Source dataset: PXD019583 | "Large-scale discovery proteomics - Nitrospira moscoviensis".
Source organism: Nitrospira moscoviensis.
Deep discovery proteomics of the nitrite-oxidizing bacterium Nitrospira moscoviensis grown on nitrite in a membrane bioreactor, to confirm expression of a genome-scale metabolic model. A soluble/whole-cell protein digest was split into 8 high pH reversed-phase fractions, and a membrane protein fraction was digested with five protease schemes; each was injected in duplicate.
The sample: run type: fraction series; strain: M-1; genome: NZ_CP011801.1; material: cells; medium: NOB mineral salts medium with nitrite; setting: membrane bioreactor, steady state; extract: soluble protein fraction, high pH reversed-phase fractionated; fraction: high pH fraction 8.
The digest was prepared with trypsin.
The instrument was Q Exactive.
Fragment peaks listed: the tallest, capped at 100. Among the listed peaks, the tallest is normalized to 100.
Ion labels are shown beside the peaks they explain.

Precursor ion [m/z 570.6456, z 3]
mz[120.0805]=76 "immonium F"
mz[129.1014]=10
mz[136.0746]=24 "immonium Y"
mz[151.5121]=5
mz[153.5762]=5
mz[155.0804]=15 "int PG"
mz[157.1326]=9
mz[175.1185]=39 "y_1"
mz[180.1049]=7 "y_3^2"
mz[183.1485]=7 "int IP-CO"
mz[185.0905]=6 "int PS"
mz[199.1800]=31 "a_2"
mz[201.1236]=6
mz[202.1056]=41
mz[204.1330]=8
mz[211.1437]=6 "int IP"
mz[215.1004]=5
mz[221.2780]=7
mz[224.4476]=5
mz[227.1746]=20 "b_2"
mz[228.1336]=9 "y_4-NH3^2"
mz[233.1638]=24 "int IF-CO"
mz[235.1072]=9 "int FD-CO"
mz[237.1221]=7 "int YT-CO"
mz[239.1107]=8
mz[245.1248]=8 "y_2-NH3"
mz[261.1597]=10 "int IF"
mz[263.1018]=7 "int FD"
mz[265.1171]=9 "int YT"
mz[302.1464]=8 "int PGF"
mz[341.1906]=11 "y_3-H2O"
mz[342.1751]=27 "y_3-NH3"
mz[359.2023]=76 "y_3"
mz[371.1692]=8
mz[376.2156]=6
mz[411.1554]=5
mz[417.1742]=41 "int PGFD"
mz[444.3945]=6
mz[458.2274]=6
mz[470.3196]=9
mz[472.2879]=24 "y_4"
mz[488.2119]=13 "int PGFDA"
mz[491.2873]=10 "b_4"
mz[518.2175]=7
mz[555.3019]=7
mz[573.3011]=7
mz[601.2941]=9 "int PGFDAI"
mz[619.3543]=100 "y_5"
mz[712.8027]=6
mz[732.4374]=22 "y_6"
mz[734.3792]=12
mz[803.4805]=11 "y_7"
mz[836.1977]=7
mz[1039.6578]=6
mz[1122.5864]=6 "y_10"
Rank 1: LLYTPGFDAIFIPSR [99%]
Elemental formula: C83H124N18O21 | Calculated monoisotopic mass: 1708.9188 Da | Error: -2.3 ppm | Matched intensity: 77% | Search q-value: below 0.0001 | Protein: Putative Extracellular ligand-binding receptor (NITMOv2_3703, A0A0K2GGK7) | Protein positions: 494-508 | Species: Nitrospira moscoviensis | Observed mass: 1708.915 Da